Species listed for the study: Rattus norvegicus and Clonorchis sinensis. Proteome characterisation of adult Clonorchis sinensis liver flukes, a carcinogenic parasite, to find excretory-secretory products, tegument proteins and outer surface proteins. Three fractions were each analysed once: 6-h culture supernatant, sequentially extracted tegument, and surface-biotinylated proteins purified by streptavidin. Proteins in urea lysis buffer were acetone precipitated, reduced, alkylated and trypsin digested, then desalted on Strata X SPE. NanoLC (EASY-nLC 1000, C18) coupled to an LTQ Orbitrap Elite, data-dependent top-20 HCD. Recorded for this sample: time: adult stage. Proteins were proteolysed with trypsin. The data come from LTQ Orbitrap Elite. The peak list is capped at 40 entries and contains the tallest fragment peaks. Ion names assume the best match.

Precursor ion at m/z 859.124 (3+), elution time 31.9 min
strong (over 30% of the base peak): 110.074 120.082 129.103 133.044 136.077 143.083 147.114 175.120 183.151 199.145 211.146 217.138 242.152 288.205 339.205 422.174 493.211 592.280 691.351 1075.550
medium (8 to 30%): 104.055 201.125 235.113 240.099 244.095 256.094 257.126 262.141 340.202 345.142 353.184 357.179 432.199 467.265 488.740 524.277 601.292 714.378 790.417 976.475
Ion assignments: 104.055 [imm(M)]; 110.074 [imm(H)]; 129.103 [y1-18]; 133.044 [imm(C(cam))]; 147.114 [y1]; 183.151 [a2]; 199.145 [int. VV]; 211.146 [b2]; 242.152 [int. IQ]; 257.126 [int. QQ]; 262.141 [y2]; 339.205 [int. PIQ]; 422.174 [y3]; 467.265 [int. PIQQ]; 488.740 [b9^2+]; 493.211 [y4]; 592.280 [y5]; 691.351 [y6]; 790.417 [y7]; 976.475 [b9]; 1075.550 [b10]
Proposed peptides:
  LPSQPHC(cam)VGVMPIQQIVVVAC(cam)DK | 90%
Chemical formula: C112H187N31O32S3; Share of listed intensity explained: 58%; Bonds covered: 10 of 22; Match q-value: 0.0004; Neutral mass: 2574.350 Da; Order not fixed by the main ion series: L1-P2, S3-G9, M11-I16